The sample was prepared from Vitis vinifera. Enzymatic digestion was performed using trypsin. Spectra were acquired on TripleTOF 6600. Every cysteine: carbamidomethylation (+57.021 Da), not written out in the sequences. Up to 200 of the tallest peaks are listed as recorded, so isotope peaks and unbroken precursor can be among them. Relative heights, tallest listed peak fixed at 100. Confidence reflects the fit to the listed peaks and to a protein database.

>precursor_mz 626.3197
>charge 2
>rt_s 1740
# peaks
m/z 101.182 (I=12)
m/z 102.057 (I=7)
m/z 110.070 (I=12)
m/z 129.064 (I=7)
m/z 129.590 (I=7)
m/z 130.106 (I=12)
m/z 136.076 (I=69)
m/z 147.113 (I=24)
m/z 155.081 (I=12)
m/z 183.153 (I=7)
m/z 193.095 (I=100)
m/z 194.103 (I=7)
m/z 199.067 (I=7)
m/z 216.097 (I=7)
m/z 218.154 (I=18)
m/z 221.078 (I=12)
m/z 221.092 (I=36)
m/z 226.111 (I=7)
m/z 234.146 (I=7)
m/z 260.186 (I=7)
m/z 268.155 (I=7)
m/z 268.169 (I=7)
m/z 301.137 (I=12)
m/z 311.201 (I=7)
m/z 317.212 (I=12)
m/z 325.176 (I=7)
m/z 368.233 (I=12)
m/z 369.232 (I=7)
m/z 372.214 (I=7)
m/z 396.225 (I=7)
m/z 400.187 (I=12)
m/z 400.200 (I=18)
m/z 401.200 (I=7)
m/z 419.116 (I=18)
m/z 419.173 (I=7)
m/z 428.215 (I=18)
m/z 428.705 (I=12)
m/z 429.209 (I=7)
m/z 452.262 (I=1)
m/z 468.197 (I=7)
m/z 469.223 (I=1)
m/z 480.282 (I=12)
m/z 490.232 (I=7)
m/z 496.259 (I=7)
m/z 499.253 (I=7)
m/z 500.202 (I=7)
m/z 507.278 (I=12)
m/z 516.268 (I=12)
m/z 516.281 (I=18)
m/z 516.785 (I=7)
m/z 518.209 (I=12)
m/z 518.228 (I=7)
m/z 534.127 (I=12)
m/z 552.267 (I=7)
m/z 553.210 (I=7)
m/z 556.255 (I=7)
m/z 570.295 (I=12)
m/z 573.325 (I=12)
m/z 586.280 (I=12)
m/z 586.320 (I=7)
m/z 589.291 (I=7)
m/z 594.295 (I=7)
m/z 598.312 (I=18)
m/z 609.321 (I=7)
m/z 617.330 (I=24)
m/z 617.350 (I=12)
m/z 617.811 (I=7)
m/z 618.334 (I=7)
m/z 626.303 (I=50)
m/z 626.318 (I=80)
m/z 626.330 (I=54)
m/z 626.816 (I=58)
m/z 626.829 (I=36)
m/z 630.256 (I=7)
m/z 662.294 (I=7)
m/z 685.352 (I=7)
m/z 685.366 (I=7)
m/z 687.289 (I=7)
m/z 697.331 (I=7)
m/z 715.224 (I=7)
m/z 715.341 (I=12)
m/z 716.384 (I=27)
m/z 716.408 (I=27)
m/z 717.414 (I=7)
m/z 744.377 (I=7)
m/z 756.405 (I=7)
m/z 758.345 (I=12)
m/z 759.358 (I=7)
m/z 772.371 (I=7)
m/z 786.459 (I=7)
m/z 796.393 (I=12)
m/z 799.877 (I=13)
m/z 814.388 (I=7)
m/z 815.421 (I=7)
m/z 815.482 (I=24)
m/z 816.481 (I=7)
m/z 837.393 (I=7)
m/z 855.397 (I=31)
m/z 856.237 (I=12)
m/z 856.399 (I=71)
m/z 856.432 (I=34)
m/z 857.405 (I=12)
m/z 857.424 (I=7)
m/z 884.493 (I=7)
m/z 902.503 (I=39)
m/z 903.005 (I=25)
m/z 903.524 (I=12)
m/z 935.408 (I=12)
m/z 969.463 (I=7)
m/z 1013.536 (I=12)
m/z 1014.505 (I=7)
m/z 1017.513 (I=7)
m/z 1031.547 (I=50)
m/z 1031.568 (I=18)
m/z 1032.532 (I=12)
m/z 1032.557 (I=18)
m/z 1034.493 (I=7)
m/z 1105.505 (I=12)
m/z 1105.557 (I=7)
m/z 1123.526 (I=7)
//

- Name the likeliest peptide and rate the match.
  GYESVVHYVAK
Posterior probability: 99%
Alternative assignments: -

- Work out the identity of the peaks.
  193.095 is a_2 | 626.318 is parent++ | 136.076 is imm(Y) | 626.816 is parent++ 13C | 1031.547 is y_9 | 902.503 is y_8 | 221.092 is b_2 | 626.829 is parent++ 13C | 716.408 is y_6 | 147.113 is y_1 | 617.330 is parent-H2O++ | 815.482 is y_7 | 218.154 is y_2 | 400.200 is int. VHY | 516.281 is y_9++ | 1032.557 is y_9 13C | 110.070 is imm(H) | 317.212 is y_3 | 480.282 is y_4 | 507.278 is y_9-H2O++ | 617.350 is y_5 | 935.408 is b_8 | 1013.536 is y_9-H2O | 1105.505 is b_10 | 102.057 is imm(E) | 401.200 is int. VHY 13C | 516.785 is y_9++ 13C | 518.228 is b_5-H2O | 589.291 is y_10-NH3++ | 617.811 is parent-NH3++ | 717.414 is y_6 13C | 744.377 is a_7 | 772.371 is b_7 | 816.481 is y_7 13C | 884.493 is y_8-H2O | 1014.505 is y_9-NH3 | 1034.493 is b_9

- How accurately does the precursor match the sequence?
  By calculation the m/z is 626.3220, which means an error of -3.7 ppm.